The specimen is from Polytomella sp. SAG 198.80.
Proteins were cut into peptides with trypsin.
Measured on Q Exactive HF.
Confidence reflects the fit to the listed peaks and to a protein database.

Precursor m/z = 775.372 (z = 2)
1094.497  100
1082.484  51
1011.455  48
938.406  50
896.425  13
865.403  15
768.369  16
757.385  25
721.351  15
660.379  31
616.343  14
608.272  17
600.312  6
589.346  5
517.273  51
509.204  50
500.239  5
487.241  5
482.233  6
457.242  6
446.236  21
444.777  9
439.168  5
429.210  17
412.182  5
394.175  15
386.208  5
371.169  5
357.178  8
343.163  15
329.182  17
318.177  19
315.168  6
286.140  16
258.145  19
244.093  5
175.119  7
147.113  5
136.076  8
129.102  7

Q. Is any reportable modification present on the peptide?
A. Modified: yes (carbamidomethylation on C9, deamidation on N12 and carbamidomethylation on C14).

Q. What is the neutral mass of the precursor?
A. 1548.729 Da; that is (m/z − 1.00728) times 2.

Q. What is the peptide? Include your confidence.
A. IGDAVGVGC[+57.0215]LVN[+0.9840]SC[+57.0215]K
Probability correct: 0.99

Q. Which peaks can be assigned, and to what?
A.
m/z 1094.497: y10
m/z 938.406: y8
m/z 509.204: y4
m/z 258.145: a3
m/z 329.182: a4
m/z 608.272: y5
m/z 286.140: b3
m/z 721.351: y6
m/z 343.163: int. GDAV
m/z 394.175: y3
m/z 357.178: b4
m/z 129.102: y1-H2O
m/z 147.113: y1
m/z 244.093: int. GDA

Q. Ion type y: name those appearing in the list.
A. y1, y3, y4, y5, y6, y8 and y10.

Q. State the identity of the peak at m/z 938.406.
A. It is y8 at m/z 938.406: the last 8 residues (GCLVNSCK), charge 1+.

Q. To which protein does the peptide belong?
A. Enoyl reductase (ER) domain-containing protein (PPAR00522_LOCUS9525, A0A7S0UZI6, Polytomella parva), residues 159 to 173.

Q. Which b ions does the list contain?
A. b3 and b4.